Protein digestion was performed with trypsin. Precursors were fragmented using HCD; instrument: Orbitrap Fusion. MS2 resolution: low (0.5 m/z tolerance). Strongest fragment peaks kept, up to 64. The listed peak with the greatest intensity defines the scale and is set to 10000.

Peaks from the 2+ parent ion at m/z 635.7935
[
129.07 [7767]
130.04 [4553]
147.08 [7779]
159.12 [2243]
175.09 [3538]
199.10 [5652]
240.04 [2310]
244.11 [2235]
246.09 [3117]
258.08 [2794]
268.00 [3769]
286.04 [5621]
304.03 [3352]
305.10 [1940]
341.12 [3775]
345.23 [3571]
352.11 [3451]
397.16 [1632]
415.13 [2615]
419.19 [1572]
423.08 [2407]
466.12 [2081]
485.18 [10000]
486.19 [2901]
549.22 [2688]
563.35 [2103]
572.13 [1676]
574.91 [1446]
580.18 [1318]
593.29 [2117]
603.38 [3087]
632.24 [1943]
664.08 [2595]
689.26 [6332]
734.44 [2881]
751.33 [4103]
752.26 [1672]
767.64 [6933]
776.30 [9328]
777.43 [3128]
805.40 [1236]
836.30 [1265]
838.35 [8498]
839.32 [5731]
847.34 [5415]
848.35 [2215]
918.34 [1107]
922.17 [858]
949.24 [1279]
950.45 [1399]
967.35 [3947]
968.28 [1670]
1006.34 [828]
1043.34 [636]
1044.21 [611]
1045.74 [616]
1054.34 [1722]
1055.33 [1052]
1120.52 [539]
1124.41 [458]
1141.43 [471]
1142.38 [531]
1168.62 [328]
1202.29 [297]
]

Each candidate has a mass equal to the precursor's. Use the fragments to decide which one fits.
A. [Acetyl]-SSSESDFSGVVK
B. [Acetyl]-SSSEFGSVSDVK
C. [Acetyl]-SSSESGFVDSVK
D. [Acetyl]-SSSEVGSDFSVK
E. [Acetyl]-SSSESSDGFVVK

[Acetyl]-SSSESSDGFVVK, labeled E.

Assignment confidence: very strong, 99%
Peak annotations: 129.07 y(1)-H2O; 147.08 y(1); 199.10 b(2)-H2O; 246.09 y(2); 286.04 b(3)-H2O; 304.03 b(3); 345.23 y(3); 415.13 b(4)-H2O; 549.22 y(5); 751.33 y(7); 752.26 y(7) 13C; 838.35 y(8); 839.32 y(8) 13C; 950.45 y(9)-NH3; 967.35 y(9); 968.28 y(9) 13C; 1054.34 y(10); 1055.33 y(10) 13C; 1141.43 y(11)